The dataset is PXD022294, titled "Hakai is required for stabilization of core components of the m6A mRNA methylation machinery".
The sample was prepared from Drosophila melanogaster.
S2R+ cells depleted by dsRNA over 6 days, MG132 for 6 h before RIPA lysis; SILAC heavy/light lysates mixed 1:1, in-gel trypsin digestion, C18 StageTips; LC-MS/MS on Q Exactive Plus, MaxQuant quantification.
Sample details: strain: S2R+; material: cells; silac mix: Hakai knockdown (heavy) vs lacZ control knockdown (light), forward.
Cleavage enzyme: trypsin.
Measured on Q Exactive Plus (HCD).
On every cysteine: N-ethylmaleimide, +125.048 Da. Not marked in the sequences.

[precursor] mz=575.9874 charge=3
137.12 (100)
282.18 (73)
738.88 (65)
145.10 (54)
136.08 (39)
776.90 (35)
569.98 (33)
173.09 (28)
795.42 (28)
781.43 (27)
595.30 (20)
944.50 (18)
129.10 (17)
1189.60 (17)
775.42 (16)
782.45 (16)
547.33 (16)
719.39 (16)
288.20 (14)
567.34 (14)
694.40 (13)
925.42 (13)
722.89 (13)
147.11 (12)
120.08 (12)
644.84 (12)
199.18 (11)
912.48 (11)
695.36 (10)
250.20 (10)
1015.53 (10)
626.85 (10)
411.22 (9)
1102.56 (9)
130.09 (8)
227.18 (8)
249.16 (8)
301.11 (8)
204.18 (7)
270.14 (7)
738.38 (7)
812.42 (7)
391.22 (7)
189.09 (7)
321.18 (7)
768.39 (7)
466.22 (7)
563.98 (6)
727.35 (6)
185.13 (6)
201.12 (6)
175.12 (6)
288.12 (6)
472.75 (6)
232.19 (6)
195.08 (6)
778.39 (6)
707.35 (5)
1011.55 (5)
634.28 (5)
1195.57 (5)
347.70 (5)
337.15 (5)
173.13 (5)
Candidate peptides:
1. K(+8)LSTVSSAYSFK(+8)EPR(+10), confident
Mods: a heavy SILAC label on K1, a heavy SILAC label on K12 and a heavy SILAC label on R15
Molecular formula: C58[13C]18H122N12[15N]8O24
Precursor mass error: +5.6 ppm
Share of listed intensity explained: 50%
Bonds covered: 14 of 14
Protein: Drebrin-like protein (Abp1, Q9VU84)
Measured neutral mass: 1724.940 Da
Residues whose order the peaks leave open: none
What each peak is: 185.13 y1; 282.18 y2; 411.22 y3; 547.33 y4; 694.40 y5; 347.70 y5^2; 781.43 y6; 391.22 y6^2; 944.50 y7; 472.75 y7^2; 1015.53 y8; 1102.56 y9; 1189.60 y10; 595.30 y10^2; 644.84 y11^2; 695.36 y12^2; 738.88 y13^2; 795.42 y14^2; 250.20 b2; 782.45 b8; 722.89 b13^2; 232.19 b2-H2O; 569.98 precursor-H2O^3; 173.13 int(LS-CO); 189.09 int(ST); 201.12 int(LS); 120.08 imm F; 136.08 imm Y